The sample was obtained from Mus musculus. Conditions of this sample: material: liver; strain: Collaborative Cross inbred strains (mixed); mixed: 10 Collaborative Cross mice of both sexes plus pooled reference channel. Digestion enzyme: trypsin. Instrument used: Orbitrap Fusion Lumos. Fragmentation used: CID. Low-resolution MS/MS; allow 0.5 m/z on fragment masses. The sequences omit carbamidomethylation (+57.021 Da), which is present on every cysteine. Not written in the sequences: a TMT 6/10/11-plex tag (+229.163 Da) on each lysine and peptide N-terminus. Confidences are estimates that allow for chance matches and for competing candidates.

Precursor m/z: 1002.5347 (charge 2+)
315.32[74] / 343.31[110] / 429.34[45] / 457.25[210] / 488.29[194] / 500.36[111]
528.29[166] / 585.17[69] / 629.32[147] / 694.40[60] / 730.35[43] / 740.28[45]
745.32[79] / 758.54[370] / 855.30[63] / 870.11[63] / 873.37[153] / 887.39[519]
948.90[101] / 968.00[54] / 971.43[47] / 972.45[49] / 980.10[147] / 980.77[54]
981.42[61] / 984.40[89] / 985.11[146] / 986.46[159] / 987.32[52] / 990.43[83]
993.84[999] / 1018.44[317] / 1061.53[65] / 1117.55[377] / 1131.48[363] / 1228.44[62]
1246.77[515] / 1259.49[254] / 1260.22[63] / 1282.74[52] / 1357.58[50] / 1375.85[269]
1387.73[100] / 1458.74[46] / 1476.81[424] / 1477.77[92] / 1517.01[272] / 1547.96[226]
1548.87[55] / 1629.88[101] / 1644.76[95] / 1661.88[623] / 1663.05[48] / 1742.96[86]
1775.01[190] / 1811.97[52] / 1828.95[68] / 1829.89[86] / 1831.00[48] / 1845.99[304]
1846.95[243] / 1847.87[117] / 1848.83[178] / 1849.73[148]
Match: LNATEEMLQQELLSR (very high)
Modified residues: only the fixed ones
Monoisotopic mass: 2003.0560 Da
Share of listed intensity explained: 75%
Taxon: Mus musculus
Observed mass: 2003.055 Da
What each peak is:
488.29 → y4
745.32 → y6
873.37 → y7
986.46 → y8
1117.55 → y9
1246.77 → y10
1375.85 → y11
1476.81 → y12
1547.96 → y13
1661.88 → y14
343.31 → b1
457.25 → b2
528.29 → b3
629.32 → b4
758.54 → b5
887.39 → b6
1018.44 → b7
1131.48 → b8
1259.49 → b9
1387.73 → b10
1629.88 → b12
1742.96 → b13
1829.89 → b14
855.30 → y7-H2O
1228.44 → y10-H2O
1357.58 → y11-H2O
1458.74 → y12-H2O
1644.76 → y14-NH3
740.28 → b5-H2O
1811.97 → b14-H2O
315.32 → a1
429.34 → a2
500.36 → a3
730.35 → a5
990.43 → a7
993.84 → prec-H2O^2
987.32 → y8+i
1477.77 → y12+i
1548.87 → y13+i
1663.05 → y14+i
1831.00 → b14+i